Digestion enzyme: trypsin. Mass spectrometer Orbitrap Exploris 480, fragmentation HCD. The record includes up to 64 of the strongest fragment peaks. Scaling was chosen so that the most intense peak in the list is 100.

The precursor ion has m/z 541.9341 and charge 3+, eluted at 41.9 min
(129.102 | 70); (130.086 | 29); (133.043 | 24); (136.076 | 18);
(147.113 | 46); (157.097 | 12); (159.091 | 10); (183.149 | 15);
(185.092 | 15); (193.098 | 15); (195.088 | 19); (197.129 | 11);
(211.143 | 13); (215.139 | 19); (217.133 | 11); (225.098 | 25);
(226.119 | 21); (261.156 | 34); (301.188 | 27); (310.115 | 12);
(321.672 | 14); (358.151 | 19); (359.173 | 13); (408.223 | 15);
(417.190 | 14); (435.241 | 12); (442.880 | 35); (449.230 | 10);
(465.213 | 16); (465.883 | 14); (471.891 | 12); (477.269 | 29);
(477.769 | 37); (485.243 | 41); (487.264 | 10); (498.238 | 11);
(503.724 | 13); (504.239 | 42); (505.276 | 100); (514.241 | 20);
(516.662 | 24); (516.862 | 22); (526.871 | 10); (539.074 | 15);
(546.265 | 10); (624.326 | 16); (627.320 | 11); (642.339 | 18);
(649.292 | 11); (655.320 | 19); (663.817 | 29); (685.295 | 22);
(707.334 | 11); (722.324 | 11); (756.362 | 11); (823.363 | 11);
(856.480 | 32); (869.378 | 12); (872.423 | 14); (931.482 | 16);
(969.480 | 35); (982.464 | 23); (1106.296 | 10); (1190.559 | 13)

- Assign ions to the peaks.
  147.11 y1 +K; 261.16 y2 +N; 408.22 y3 +F; 505.28 y4 +P; 642.34 y5 +H; 321.67 y5++; 872.42 y7 +TE; 969.48 y8 +P; 485.24 y8++; 663.82 y11++ +HGY; 442.88 y11+++; 707.33 y12++ +S; 471.89 y12+++; 504.24 y13+++ +P; 211.14 b2 +LP; 435.24 b4 +SH; 655.32 b6 +GY; 982.46 b9 +PTE; 129.10 y1-H2O; 130.09 y1-NH3; 487.26 y4-H2O; 183.15 a2; 358.15 HGY internal; 359.17 PFN internal; 465.21 PTEH internal; 136.08 Y immonium

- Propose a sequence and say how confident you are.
  #1 LPSHGYPTEHPFNK | secure